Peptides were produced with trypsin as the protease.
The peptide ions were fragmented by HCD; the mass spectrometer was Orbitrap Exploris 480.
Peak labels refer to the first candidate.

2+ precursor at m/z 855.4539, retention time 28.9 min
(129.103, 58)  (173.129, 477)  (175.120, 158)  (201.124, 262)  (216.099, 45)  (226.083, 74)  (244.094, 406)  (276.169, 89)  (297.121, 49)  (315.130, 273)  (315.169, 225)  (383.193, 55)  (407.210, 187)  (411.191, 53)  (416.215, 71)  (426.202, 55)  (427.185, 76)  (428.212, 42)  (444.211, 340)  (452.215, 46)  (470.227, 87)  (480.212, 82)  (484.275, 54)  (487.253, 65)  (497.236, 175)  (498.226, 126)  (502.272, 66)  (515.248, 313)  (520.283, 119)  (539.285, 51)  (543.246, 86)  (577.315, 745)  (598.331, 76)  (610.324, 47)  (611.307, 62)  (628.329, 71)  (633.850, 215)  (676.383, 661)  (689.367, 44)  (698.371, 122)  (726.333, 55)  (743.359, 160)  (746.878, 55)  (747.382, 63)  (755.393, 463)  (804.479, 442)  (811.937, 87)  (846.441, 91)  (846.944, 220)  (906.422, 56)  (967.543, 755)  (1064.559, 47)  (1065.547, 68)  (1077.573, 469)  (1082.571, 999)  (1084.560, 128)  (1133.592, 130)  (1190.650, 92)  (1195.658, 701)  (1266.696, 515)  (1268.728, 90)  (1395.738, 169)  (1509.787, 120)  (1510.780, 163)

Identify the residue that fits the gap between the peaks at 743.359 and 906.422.
The gap comes to 163.063. The residue that fits is tyrosine (Y), residue mass 163.063.

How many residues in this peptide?
The peptide has 15 residues.

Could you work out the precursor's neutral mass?
With 1.00728 as the proton mass, (m/z − 1.00728) × 2 = 1708.893 Da.

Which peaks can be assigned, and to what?
y1 at 175.12, y2 at 276.17, y3 at 407.21, y5 at 577.32, y6 at 676.38, y7 at 804.48, y8 at 967.54, y8 2+ at 484.28, y9 at 1082.57, y10 at 1195.66, y10 2+ at 598.33, y11 at 1266.70, y11 2+ at 633.85, y12 at 1395.74, y12 2+ at 698.37, y13 at 1509.79, y13 2+ at 755.39, y14 2+ at 811.94, b2 at 201.12, b3 at 315.17, b4 at 444.21, b5 at 515.25, b6 at 628.33, b7 at 743.36, b8 at 906.42, b10 at 1133.59, y9-H2O at 1064.56, y9-NH3 at 1065.55, y12-H2O 2+ at 689.37, y13-NH3 2+ at 746.88, b4-H2O at 426.20, b4-NH3 at 427.19, b5-H2O at 497.24, b5-NH3 at 498.23, b6-H2O at 610.32, b6-NH3 at 611.31, b7-NH3 at 726.33, a2 at 173.13, a4 at 416.22, a5 at 487.25, prec-H2O 2+ at 846.44, prec-NH3 2+ at 846.94, int. NE-CO at 216.10, int. NE-H2O at 226.08, int. NE at 244.09, int. NEA-H2O at 297.12, int. NEA at 315.13, int. LNEA at 428.21, y13-NH3 2+ 13C at 747.38, y13 13C at 1510.78

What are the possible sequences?
SLNEALDYKVGLMTR (confident, 99%)

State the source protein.
Tetrahydromethanopterin S-methyltransferase subunit A (or900, Q6LWY9, Methanococcus maripaludis), residues 201 to 215.

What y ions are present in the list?
y1, y2, y3, y5, y6, y7, y8, y9, y10, y11, y12, y13 and y14.